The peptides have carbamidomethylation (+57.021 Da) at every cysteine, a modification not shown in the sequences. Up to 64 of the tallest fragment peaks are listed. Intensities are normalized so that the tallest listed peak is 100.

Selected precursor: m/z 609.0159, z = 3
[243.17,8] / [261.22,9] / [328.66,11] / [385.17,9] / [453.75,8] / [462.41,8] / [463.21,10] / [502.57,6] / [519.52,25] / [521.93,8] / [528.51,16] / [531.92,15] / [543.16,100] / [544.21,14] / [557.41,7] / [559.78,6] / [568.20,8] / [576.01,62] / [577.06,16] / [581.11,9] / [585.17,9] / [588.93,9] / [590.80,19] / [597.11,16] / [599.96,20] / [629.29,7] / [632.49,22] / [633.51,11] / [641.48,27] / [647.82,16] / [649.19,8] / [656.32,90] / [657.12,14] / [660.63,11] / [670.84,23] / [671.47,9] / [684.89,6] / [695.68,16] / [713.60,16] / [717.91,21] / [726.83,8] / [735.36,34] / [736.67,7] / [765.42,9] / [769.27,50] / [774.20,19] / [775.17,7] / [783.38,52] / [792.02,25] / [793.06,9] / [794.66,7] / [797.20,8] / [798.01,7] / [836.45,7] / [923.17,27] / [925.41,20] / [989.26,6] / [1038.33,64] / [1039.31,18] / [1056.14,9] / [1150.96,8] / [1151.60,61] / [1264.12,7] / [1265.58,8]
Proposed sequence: ELLESAGDKLILPIDAK
Probability: 90%
Modified residues: none
Molecular formula: C82H141N19O27
Monoisotopic mass: 1824.0244 Da
Mass error: +0.8 ppm
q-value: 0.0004
Protein: Phosphoglycerate kinase (pgk, A0A2T5IN96)
Location: 253-269
Protein's organism: Trichococcus patagoniensis
Stretches of unproven order: E1-L2, S5-L10, P13-K17
Annotation:
[243.17,8] <b2> / [261.22,9] <?> / [328.66,11] <y6(2+)> / [385.17,9] <y7(2+)> / [453.75,8] <?> / [462.41,8] <?> / [463.21,10] <b9-18(2+)> / [502.57,6] <?> / [519.52,25] <?> / [521.93,8] <?> / [528.51,16] <y15(3+) or b10(2+)> / [531.92,15] <?> / [543.16,100] <y5> / [544.21,14] <y5 isotope> / [557.41,7] <?> / [559.78,6] <?> / [568.20,8] <?> / [576.01,62] <?> / [577.06,16] <?> / [581.11,9] <?> / [585.17,9] <b11(2+)> / [588.93,9] <?> / [590.80,19] <?> / [597.11,16] <?> / [599.96,20] <?> / [629.29,7] <?> / [632.49,22] <?> / [633.51,11] <?> / [641.48,27] <?> / [647.82,16] <?> / [649.19,8] <?> / [656.32,90] <y6> / [657.12,14] <y6 isotope> / [660.63,11] <?> / [670.84,23] <y13(2+)> / [671.47,9] <?> / [684.89,6] <?> / [695.68,16] <?> / [713.60,16] <?> / [717.91,21] <?> / [726.83,8] <?> / [735.36,34] <y14(2+)> / [736.67,7] <?> / [765.42,9] <?> / [769.27,50] <y7> / [774.20,19] <?> / [775.17,7] <?> / [783.38,52] <?> / [792.02,25] <y15(2+)> / [793.06,9] <?> / [794.66,7] <?> / [797.20,8] <b8-18> / [798.01,7] <?> / [836.45,7] <?> / [923.17,27] <?> / [925.41,20] <b9-18> / [989.26,6] <?> / [1038.33,64] <?> / [1039.31,18] <?> / [1056.14,9] <?> / [1150.96,8] <?> / [1151.60,61] <b11-18> / [1264.12,7] <?> / [1265.58,8] <b12-17>

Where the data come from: The sample was taken from Trichococcus patagoniensis. The sample: strain: DSM 18806T; material: cells; treatment: growth at 30 °C; extract: French press lysate, in-gel tryptic digest; fraction: gel slice b. Proteins were proteolysed with trypsin. Measured on LTQ Orbitrap (CID). Fragment m/z values are accurate only to about 0.5.